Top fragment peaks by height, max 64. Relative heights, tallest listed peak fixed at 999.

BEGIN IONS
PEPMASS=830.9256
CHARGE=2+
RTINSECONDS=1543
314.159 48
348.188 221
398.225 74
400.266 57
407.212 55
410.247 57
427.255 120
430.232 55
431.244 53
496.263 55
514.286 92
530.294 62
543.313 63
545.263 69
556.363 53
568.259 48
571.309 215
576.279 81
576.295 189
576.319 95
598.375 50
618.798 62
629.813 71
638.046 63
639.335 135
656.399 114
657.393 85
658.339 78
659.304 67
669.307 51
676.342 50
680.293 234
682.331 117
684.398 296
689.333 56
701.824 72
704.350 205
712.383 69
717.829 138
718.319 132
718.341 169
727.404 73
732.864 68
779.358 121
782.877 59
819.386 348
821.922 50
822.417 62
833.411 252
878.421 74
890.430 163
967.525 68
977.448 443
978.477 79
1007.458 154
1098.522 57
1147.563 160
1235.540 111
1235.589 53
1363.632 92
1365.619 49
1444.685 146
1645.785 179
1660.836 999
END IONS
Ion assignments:
y_4	348.188
y_6	576.295
y_7	704.350
y_8	819.386
y_9	890.430
y_10	977.448
y_12	1147.563
y_14	1363.632
y_14 2+	682.331
y_15 2+	717.829
b_4	427.255
b_5	514.286
b_6	571.309
b_7	684.398
a_6	543.313
a_7	656.399
precursor-H2O 2+	821.922
precursor-NH3 2+	822.417
precursor	1660.836
Best match: LLAESGLSADQVEGSGK
Reliability: secure, 99%
Other contenders: nothing close
Calculated mass: 1659.8315 Da
Intensity explained: 52%
Source protein: Dihydrolipoyllysine-residue succinyltransferase component of 2-oxoglutarate dehydrogenase complex (sucB, Q57AX6)
Residues: 124-140
Organism: Brucella abortus
Observed mass: 1659.837 Da
Residues the ladder does not order: V12-E13, G14-K17

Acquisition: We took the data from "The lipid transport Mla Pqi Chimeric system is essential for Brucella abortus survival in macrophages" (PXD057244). The sample under study is from Brucella abortus. Recorded for this sample: material: cell lysate; extract: Strep-tag affinity pull-down of MpcA (MagStrep XT beads). The peptides result from digestion with trypsin. Instrument: timsTOF Pro.